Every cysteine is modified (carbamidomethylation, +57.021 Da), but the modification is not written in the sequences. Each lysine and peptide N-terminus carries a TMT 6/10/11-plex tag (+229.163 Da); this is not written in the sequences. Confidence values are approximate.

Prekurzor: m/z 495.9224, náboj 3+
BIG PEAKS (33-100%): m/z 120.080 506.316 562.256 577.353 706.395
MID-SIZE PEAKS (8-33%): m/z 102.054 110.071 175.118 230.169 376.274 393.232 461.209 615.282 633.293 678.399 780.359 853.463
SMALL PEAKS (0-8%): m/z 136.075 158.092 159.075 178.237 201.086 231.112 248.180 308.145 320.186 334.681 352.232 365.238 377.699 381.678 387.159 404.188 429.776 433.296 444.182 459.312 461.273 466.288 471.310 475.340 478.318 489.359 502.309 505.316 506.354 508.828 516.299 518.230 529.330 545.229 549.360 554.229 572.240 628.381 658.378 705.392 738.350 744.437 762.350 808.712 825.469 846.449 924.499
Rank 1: YLAEFATGNDR - 99%
PTMs: only the fixed ones
Theoretical neutral mass: 1484.7462 Da
Error: -0.6 ppm
Bond coverage: 9 of 10
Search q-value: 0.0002
Protein match: 14-3-3 domain-containing protein (YWHAE, A0ABI8AMS9)
Location: 131-141
Species: Felis catus
Residues whose order the peaks leave open: N9-D10
Labelled peaks: y1 at 175.118 | y3 at 404.188 | y4 at 461.209 | y5 at 562.256 | y6 at 633.293 | y7 at 780.359 | b1 at 393.232 | b2 at 506.316 | b3 at 577.353 | b4 at 706.395 | b5 at 853.463 | b6 at 924.499 | y1-NH3 at 158.092 | y3-NH3 at 387.159 | y4-NH3 at 444.182 | y5-NH3 at 545.229 | y6-H2O at 615.282 | y6-H2O^2+ at 308.145 | y7-H2O at 762.350 | y7-H2O^2+ at 381.678 | a1 at 365.238 | a2 at 478.318 | a3 at 549.360 | a4 at 678.399 | a5 at 825.469 | int(TG) at 159.075 | int(AE) at 201.086 | Imm-E at 102.054 | Imm-F at 120.080 | Imm-Y at 136.075 | intact tag at 230.169

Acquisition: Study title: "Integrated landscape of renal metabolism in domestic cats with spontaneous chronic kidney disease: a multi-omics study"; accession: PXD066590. organism=Felis catus. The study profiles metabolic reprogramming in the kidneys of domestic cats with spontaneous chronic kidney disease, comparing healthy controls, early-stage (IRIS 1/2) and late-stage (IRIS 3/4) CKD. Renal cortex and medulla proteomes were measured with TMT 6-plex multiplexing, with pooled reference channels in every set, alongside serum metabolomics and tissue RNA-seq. Sample details: material: kidney cortex. Cleaved with trypsin. Measured on Orbitrap Fusion Lumos.